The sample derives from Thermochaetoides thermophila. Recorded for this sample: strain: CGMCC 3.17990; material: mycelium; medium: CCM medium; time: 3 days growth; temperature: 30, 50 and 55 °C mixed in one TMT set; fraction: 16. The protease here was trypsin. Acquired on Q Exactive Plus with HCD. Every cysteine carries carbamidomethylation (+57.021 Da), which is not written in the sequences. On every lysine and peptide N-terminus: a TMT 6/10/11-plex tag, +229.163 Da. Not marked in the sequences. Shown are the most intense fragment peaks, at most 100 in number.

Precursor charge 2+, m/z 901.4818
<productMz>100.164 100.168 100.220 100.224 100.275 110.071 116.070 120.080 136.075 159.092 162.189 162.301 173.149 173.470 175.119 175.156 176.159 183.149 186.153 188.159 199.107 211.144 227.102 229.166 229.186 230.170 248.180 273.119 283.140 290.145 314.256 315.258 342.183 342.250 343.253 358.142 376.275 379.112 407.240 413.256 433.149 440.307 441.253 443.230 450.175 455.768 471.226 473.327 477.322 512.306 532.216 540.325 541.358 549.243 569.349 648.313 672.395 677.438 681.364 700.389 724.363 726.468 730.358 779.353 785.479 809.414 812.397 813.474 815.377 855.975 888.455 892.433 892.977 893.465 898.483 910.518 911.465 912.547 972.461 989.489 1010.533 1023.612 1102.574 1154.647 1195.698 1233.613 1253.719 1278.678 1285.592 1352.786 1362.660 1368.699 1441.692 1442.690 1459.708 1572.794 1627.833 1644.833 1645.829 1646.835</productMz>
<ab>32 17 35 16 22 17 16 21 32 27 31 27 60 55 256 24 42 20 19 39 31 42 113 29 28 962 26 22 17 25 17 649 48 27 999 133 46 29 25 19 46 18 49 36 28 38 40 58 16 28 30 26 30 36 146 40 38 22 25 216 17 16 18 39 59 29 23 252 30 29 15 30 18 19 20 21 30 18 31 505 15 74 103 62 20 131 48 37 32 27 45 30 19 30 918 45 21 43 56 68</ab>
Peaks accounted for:
y1	175.119
internal-LP-CO	183.149
internal-PE-CO	199.107
internal-LP	211.144
internal-PE	227.102
tag ion	230.170
y2-NH3	273.119
y2	290.145
a1	315.258
internal-MLP	342.183
b1	343.253
internal-PEM	358.142
y3-NH3	433.149
b2	440.307
internal-PLMV	441.253
y3	450.175
internal-PEML	471.226
y4-NH3	532.216
a3	541.358
y4	549.243
b3	569.349
y5	648.313
a4	672.395
internal-PEMLPL	681.364
b4	700.389
y12(2+)	730.358
y6	779.353
a5	785.479
b5	813.474
y7	892.433
b6	910.518
y8-NH3	972.461
y8	989.489
b7	1023.612
y9	1102.574
b8	1154.647
y10	1233.613
b9	1253.719
b10	1352.786
y11	1362.660
y12-H2O	1441.692
y12-NH3	1442.690
y12	1459.708
b12	1627.833
Possible sequences:
1. LPEMLPLMVVCDR [0.99]
Modifications: only the fixed ones | Theoretical neutral mass: 1800.9503 Da | Mass error: -0.7 ppm | Explained intensity: 80% | Bonds covered: 12 of 12 | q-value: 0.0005 | Source protein: Clathrin heavy chain (CTHT_0072960, G0SHQ1) | Position in protein: 775-787 | Protein's organism: Chaetomium thermophilum | Precursor neutral mass: 1800.949 Da | Order taken from the database: none